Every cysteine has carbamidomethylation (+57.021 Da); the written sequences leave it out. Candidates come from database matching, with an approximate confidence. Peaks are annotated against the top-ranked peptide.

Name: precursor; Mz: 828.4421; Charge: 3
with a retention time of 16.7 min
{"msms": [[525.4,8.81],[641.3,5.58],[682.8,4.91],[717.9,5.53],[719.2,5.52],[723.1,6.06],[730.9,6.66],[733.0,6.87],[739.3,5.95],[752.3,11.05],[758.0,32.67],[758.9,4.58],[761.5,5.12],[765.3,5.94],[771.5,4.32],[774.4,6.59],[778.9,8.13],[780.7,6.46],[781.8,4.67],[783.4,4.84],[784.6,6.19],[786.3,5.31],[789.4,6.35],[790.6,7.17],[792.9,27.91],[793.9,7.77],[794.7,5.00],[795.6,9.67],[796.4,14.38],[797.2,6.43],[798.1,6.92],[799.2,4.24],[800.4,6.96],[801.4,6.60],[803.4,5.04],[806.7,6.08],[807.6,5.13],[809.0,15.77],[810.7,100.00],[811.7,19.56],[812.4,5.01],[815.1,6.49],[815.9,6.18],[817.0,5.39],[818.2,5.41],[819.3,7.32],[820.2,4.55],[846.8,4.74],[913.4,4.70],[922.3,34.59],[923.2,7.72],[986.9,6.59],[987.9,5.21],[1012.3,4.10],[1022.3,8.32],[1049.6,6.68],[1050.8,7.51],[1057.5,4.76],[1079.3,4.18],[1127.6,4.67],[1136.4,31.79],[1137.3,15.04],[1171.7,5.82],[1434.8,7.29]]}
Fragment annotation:
525.4,y9^2+
922.3,y17^2+
1022.3,y19^2+
1136.4,y23^2+
795.6,y24^3+
641.3,b8
809.0,b10
717.9,b16^2+
758.0,y6 or y23^3+
Assignment: VLGGGGAEPAPAKEEAPPPEKKPEK
Probability correct: 0.99
PTMs: none
Theoretical neutral mass: 2482.3068 Da
Precursor error: -0.9 ppm
Intensity explained: 24%
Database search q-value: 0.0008
Taxon: Chlamydomonas reinhardtii

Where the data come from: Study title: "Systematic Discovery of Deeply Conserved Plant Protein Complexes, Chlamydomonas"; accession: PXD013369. Sampled organism(s): Chlamydomonas reinhardtii. Conditions of this sample: run type: fraction series; material: whole cells; fraction: 50. The protein sample was treated with trypsin for digestion. The fragmentation method was CID. Fragment m/z values are accurate only to about 0.5.